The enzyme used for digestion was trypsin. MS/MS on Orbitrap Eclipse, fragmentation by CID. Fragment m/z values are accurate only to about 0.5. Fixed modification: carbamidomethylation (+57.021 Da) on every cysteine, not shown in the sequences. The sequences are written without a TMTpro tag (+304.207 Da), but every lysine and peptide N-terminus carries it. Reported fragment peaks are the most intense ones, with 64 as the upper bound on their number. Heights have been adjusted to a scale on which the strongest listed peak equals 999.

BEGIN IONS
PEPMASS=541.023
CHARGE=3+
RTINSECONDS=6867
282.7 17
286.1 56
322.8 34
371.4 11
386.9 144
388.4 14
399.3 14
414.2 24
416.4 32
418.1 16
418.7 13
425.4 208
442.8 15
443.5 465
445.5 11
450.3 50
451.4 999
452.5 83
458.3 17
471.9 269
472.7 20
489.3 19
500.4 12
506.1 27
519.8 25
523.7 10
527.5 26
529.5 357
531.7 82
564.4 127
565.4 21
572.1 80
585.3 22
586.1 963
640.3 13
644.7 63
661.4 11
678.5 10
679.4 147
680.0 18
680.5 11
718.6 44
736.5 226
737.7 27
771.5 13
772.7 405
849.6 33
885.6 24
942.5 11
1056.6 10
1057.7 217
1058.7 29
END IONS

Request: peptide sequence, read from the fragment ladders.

Precursor at m/z 541.023 and 3+, hence neutral mass 1620.047 Da.

Stepping through the y ions from the C-terminus, beginning from water plus a proton (19.018):
y1 451.4: +432.4 = K(+304.21)
y2 564.4: +113.0 = L/I
y3 679.4: +115.0 = D
y4 736.5: +57.1 = G
y5 849.6: +113.1 = L/I
Delta mass, final y ion to intact peptide (MH+): 771.5 = an unassigned stretch

The b ladder begins at 1.007 (a proton) and is read from the N-terminus:
b2 531.7: +530.7 = a mass that would fit E + P, or L/I + L/I, after taking off the terminal +304.21
b3 644.7: +113.0 = L/I
b4 772.7: +128.0 = Q
b5 885.6: +112.9 = L/I
b7 1057.7: +172.1 = a mass that would fit A + T, or D + G
From the last b ion to the whole peptide (MH+ - H2O): 545.3 = a mass that would fit K(+304.21) + L/I

The steps fix [530.7 Da]LQLGDLK, where a mass stands for residues that they leave open. L = Leu or Ile.

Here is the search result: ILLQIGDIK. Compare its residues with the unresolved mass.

(tmtpro)-IL accounts for the 530.7 gap (calc. 530.375).
Calculated mass 1620.047 Da; observed 1620.047 Da.

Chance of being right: 99%
Peak assignments:
- 451.4: y1
- 564.4: y2
- 679.4: y3
- 736.5: y4
- 849.6: y5
- 425.4: y5++
- 531.7: b2
- 644.7: b3
- 772.7: b4
- 386.9: b4++
- 885.6: b5
- 443.5: b5++
- 471.9: b6++
- 1057.7: b7
- 529.5: b7++
- 586.1: b8++
- 718.6: y4-H2O
- 416.4: y5-H2O++
- 452.5: y1 iso1
- 565.4: y2 iso1
- 737.7: y4 iso1
- 1058.7: b7 iso1